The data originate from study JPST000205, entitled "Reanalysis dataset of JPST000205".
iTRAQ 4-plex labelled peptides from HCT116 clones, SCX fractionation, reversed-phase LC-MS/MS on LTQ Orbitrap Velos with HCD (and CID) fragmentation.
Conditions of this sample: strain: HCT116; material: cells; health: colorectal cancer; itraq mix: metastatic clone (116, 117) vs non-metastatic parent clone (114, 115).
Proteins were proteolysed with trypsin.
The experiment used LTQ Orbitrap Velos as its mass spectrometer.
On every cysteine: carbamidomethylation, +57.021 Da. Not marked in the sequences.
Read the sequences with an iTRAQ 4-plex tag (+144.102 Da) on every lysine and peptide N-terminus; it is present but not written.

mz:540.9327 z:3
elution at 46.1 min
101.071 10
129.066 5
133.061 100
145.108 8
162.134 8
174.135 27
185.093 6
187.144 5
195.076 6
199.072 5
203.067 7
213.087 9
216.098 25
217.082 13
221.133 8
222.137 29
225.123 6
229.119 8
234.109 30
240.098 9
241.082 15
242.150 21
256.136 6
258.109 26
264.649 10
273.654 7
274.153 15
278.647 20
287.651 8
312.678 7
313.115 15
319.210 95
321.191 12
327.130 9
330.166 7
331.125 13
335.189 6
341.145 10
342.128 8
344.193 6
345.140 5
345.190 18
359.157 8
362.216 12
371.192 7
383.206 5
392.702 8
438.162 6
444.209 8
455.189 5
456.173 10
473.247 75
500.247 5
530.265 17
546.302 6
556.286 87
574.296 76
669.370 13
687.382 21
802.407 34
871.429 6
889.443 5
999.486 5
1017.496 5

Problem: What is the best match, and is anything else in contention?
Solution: {"EAQTLDSQIQETN": "99%"}

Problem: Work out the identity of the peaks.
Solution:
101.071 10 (immonium Q)
129.066 5 (?)
133.061 100 (y1)
145.108 8 (?)
162.134 8 (?)
174.135 27 (?)
185.093 6 (?)
187.144 5 (?)
195.076 6 (?)
199.072 5 (?)
203.067 7 (int. DS)
213.087 9 (?)
216.098 25 (y2-18)
217.082 13 (y2-17)
221.133 8 (?)
222.137 29 (?)
225.123 6 (?)
229.119 8 (int. LD)
234.109 30 (y2)
240.098 9 (int. QE-18)
241.082 15 (?)
242.150 21 (int. QI)
256.136 6 (?)
258.109 26 (int. QE)
264.649 10 (?)
273.654 7 (?)
274.153 15 (b1)
278.647 20 (?)
287.651 8 (?)
312.678 7 (?)
313.115 15 (int. DSQ-18)
319.210 95 (?)
321.191 12 (?)
327.130 9 (?)
330.166 7 (int. TLD)
331.125 13 (int. DSQ)
335.189 6 (?)
341.145 10 (int. QET-18)
342.128 8 (?)
344.193 6 (?)
345.140 5 (y3-18)
345.190 18 (b2)
359.157 8 (int. QET)
362.216 12 (?)
371.192 7 (int. IQE)
383.206 5 (?)
392.702 8 (?)
438.162 6 (?)
444.209 8 (int. LDSQ)
455.189 5 (?)
456.173 10 (?)
473.247 75 (b3)
500.247 5 (?)
530.265 17 (?)
546.302 6 (a4)
556.286 87 (b4-18)
574.296 76 (b4)
669.370 13 (b5-18)
687.382 21 (b5)
802.407 34 (b6)
871.429 6 (b7-18)
889.443 5 (b7)
999.486 5 (b8-18)
1017.496 5 (b8)